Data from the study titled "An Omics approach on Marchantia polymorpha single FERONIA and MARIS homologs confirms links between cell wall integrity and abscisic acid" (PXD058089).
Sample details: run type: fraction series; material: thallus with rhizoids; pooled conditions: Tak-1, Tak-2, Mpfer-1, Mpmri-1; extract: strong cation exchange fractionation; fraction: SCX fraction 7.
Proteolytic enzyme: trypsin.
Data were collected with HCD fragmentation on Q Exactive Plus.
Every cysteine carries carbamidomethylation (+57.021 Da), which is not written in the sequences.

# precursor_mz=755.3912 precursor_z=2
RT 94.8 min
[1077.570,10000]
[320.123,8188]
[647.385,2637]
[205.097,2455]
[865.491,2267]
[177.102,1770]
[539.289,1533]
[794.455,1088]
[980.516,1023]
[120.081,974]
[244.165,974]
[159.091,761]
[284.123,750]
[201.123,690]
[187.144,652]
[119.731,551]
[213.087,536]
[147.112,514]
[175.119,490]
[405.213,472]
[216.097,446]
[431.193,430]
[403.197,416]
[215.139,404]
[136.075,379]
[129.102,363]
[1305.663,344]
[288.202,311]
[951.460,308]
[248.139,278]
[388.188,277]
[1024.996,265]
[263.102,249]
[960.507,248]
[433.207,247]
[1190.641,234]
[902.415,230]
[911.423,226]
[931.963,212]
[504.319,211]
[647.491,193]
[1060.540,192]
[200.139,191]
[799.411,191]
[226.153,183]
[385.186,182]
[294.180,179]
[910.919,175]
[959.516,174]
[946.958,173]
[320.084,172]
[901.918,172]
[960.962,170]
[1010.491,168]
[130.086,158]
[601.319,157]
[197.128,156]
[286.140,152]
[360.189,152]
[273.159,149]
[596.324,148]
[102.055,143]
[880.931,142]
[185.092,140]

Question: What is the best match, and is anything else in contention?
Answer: GFDLPDAFPYVLR
Certainty: 99%
Next best: none

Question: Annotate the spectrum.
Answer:
y1 +R 175.119
y2 +L 288.202
y5 +PYV 647.385
y6 +F 794.455
y7 +A 865.491
y8 +D 980.516
y9 +P 1077.570
y9++ 539.289
b2 +GF 205.097
b3 +D 320.123
b4 +L 433.207
y9-NH3 1060.540
a2 177.102
a4 405.213
internal PD-CO 185.092
internal PD 213.087
internal FD 263.102
internal PDA 284.123
internal PYV 360.189
internal PDAF 431.193
immonium F 120.081
immonium Y 136.075

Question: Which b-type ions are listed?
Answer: b2, b3 and b4.

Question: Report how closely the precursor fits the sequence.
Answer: Against the calculated m/z of 755.3905, the error is +1.0 ppm.

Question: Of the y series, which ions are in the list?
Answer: y1, y2, y5, y6, y7, y8 and y9.